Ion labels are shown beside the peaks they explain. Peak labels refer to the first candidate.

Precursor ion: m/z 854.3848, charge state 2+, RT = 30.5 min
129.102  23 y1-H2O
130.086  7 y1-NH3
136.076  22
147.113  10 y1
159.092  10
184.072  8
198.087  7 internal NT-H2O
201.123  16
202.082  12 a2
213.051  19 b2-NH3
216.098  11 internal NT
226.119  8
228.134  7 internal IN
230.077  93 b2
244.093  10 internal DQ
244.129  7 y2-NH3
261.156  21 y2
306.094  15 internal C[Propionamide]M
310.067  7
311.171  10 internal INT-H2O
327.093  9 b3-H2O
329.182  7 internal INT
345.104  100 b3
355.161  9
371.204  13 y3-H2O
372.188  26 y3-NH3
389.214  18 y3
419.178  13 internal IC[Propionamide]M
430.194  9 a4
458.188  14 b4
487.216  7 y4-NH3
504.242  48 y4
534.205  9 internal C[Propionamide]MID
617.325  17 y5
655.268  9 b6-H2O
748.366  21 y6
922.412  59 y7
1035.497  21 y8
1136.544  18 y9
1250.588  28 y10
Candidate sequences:
1. NDDINTIC[Propionamide]MIDQNK, probability 0.90
Chemical formula: C68H114N20O27S2; Bonds covered: 12 of 13; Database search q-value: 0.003; Protein: Mediator of RNA polymerase II transcription subunit 14 (cg2, O15792); Location: 1362-1375; Species: Plasmodium falciparum; Precursor neutral mass: 1706.755 Da; Order not fixed by the main ion series: N1-D2

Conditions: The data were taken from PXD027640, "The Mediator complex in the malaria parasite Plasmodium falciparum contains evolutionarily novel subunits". Sample organism: Plasmodium falciparum 3D7. Recorded for this sample: strain: 3D7; genotype: PfMed31 HA-tagged; treatment: bait: PfMed31-HA. Proteins were proteolysed with trypsin. These spectra were measured on Q Exactive.